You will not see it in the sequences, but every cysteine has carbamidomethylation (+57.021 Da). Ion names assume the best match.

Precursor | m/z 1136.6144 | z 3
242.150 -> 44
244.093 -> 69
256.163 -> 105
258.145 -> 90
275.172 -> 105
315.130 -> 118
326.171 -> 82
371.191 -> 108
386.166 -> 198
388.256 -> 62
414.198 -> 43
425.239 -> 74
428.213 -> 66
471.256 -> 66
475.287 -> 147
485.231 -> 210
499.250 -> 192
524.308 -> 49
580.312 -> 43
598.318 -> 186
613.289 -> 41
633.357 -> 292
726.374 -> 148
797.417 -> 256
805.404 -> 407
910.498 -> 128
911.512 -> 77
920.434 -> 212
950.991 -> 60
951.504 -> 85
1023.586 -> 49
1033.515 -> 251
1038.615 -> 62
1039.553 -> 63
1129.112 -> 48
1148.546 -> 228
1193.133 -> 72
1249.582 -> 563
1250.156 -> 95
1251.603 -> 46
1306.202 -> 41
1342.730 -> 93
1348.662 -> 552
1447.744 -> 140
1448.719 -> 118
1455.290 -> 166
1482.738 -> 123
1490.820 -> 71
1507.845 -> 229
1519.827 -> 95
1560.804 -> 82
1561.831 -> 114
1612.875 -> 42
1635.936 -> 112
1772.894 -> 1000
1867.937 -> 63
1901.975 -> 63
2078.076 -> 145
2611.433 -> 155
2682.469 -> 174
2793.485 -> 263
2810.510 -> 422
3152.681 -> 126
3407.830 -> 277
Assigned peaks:
ion	m/z
y2 +QK	275.172
y3 +L	388.256
y4 +S	475.287
y6 +SA	633.357
y8 +GD	805.404
y9 +D	920.434
y10 +L	1033.515
y11 +D	1148.546
y12 +T	1249.582
y13 +V	1348.662
y14 +V	1447.744
y15 +I	1560.804
y17 +PD	1772.894
y18++ +K	950.991
y22++	1193.133
y24 +LL	2611.433
y24++	1306.202
y25 +A	2682.469
y26 +Q	2810.510
y27++ +V	1455.290
y28++ +A	1490.820
y30 +DG	3152.681
b3 +IAA	256.163
b4 +D	371.191
b5 +G	428.213
b6 +A	499.250
b7 +V	598.318
b8 +Q	726.374
b9 +A	797.417
b10 +L	910.498
b11 +L	1023.586
b15	1507.845
b16 +K	1635.936
y2-NH3	258.145
y26-NH3	2793.485
b7-H2O	580.312
a6	471.256
parent	3407.830
LQ internal	242.150
EN internal	244.093
AADG internal	315.130
PDI internal	326.171
PDIV internal	425.239
PDIVV internal	524.308
Ranked matches:
- IAADGAVQALLENKIKPDIVVTDLDGDSASLQK [0.99]
Mods: none; Calculated monoisotopic mass: 3406.8195 Da; Mass error: +0.5 ppm; Bond coverage: 23 of 32; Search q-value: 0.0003; From protein: 6-hydroxymethyl-7,8-dihydropterin pyrophosphokinase (mptE, A0A060HSY3); Location: 79-111; Taxon: Nitrososphaera viennensis; Measured neutral mass: 3406.821 Da; Order not fixed by the main ion series: I1-A3, E12-I15, P17-D18, G26-D27, S28-A29, Q32-K33

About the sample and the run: Sample species: Nitrososphaera viennensis EN76. The sample: strain: EN76; material: cells; treatment: copper limitation (TETA chelator); time: 13 days; extract: TRIzol protein extract. The digesting enzyme was trypsin. Recorded on Q Exactive Plus. Processing: isotope clusters collapsed and converted to charge 1; other peaks left as measured.